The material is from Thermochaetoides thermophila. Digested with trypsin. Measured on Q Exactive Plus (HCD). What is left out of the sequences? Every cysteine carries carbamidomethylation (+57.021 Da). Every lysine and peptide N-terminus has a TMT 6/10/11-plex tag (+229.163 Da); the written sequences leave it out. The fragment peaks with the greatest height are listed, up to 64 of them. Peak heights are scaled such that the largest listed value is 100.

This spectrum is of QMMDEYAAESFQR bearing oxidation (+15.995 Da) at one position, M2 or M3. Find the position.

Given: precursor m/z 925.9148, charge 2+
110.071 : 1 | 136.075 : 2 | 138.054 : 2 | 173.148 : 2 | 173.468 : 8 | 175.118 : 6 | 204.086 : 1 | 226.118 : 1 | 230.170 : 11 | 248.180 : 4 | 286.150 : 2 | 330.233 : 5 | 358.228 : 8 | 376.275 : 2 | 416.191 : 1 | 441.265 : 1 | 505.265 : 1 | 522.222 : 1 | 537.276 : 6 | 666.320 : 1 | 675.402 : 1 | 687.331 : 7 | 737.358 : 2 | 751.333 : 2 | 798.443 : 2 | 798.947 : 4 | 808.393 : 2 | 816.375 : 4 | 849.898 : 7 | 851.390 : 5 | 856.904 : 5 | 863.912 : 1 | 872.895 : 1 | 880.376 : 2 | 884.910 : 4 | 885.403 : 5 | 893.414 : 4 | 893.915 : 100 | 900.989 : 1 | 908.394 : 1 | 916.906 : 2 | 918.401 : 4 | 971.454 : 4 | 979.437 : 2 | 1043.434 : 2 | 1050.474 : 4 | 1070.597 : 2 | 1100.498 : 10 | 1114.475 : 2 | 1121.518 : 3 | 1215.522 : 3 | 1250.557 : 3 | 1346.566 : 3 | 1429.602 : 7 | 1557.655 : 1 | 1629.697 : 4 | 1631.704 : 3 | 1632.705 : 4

site: M2 | peptide: QM(ox)MDEYAAESFQR. When tested against b2 at 505.265 and y11 at 1346.566, the placement at M2 holds and the placement at M3 does not.

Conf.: firm
Peaks accounted for:
  175.118 y1
  537.276 y4
  666.320 y5
  737.358 y6
  808.393 y7
  971.454 y8
  1100.498 y9
  1215.522 y10
  1346.566 y11
  358.228 b1
  505.265 b2
  751.333 b4
  880.376 b5
  1043.434 b6
  1114.475 b7
  286.150 y2-17
  1429.602 y12-64
  441.265 b2-64
  687.331 b4-64
  816.375 b5-64
  979.437 b6-64
  1050.474 b7-64
  1121.518 b8-64
  1250.557 b9-64
  330.233 a1
  893.915 p-64^2
  916.906 p-18^2
  136.075 imm. Y
  230.170 tag ion